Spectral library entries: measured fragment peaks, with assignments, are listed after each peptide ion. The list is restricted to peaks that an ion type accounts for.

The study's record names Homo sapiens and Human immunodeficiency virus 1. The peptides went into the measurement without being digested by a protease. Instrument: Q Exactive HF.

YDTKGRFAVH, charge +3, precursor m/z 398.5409
* 84.081,8 imm K-NH3
* 88.039,1 imm D
* 110.071,29 imm H
* 120.081,8 imm F
* 136.076,100 imm Y
* 156.077,55 y1
* 251.103,9 a2
* 255.145,4 y2
* 279.098,9 b2
* 449.257,2 y8-H2O^2+
* 686.373,20 y6
* 814.468,14 y7
* 897.505,2 y8-H2O
* 898.490,1 y8-NH3
* 911.471,2 a8
* 915.516,43 y8
* 939.468,2 b8
* 1012.533,9 y9-H2O
* 1030.542,30 y9
* 1193.605,15 p
Certainty: 99%

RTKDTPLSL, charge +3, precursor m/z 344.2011
* 84.081,5 imm K-NH3
* 86.097,100 imm L/I
* 132.102,36 y1
* 201.123,4 y2-H2O
* 219.134,14 y2
* 501.278,4 b4
* 584.315,4 b5-H2O
* 602.327,13 b5
* 681.367,5 b6-H2O
* 699.380,5 b6
* 784.467,14 a7
* 794.451,6 b7-H2O
* 812.461,5 b7
* 881.483,9 b8-H2O
Certainty: 99%

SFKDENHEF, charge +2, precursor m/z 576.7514
* 84.045,14 imm E-H2O
* 84.081,58 imm K-NH3
* 102.055,14 imm E
* 110.072,26 imm H
* 120.081,18 imm F
* 207.113,100 a2
* 235.109,15 b2
* 277.119,31 y2-H2O
* 432.189,7 y3
* 790.300,31 y6
* 830.380,10 a7
* 858.377,16 b7
* 918.395,27 y7
Certainty: 95%